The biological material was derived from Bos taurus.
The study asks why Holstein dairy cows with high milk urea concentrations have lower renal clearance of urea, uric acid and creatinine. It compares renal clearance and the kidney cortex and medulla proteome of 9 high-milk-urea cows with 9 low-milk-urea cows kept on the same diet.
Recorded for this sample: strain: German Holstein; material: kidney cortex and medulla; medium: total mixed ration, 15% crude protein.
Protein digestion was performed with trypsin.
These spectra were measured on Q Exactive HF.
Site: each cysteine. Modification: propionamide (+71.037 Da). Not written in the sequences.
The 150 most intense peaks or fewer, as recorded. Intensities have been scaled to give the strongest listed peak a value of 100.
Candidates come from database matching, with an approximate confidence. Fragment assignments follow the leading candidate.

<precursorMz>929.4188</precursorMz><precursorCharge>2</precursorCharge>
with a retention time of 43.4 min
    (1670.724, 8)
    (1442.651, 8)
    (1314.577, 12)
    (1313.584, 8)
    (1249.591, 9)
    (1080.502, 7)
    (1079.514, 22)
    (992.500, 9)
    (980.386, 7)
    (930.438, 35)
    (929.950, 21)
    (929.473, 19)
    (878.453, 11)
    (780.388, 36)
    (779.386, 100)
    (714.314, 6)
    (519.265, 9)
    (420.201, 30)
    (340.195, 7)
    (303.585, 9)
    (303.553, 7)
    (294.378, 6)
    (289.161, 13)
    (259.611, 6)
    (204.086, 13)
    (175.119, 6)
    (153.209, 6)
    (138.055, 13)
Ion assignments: y1 175.119 | y2 289.161 | y3 420.201 | y4 519.265 | y6 779.386 | y7 878.453 | y8 992.500 | y9 1079.514 | y11 1313.584 | y12 1442.651 | b10 980.386 | y11-CH4SO 1249.591 | y15-NH3 1670.724 | y6 M+1 780.388 | y11 M+1 1314.577
Ranked matches: {"VAGGMESM[Oxidation]SNVPYVMNR": "98%"}
Mods: oxidation on M8
Explained intensity: 65%
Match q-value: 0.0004
Protein: Acetyl-CoA acetyltransferase, mitochondrial (ACAT1, Q29RZ0)
Species: Bos taurus
Cleavage: one end was not made by the enzyme
Residues the ladder does not order: V1-M5, S7-M8, P12-Y13